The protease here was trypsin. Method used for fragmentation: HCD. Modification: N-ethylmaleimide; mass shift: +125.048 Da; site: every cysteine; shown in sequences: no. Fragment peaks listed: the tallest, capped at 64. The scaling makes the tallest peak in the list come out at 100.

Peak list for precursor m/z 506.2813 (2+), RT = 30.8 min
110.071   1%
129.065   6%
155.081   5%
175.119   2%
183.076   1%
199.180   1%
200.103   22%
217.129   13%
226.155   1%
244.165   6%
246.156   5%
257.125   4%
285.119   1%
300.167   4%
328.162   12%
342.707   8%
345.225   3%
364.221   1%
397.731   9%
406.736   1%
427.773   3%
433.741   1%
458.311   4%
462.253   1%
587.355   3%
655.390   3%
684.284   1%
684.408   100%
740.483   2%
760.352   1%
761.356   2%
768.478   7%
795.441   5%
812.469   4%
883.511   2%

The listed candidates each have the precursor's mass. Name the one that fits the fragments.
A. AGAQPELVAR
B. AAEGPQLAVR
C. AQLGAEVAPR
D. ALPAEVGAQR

It's A: AGAQPELVAR.

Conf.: high, 99%
Peak annotations:
* 175.119 = y1
* 246.156 = y2
* 345.225 = y3
* 458.311 = y4
* 587.355 = y5
* 684.408 = y6
* 342.707 = y6^2
* 812.469 = y7
* 406.736 = y7^2
* 883.511 = y8
* 129.065 = b2
* 200.103 = b3
* 328.162 = b4
* 795.441 = y7-17
* 397.731 = y7-18^2
* 433.741 = y8-17^2
* 462.253 = y9-17^2
* 300.167 = a4
* 257.125 = internal GAQ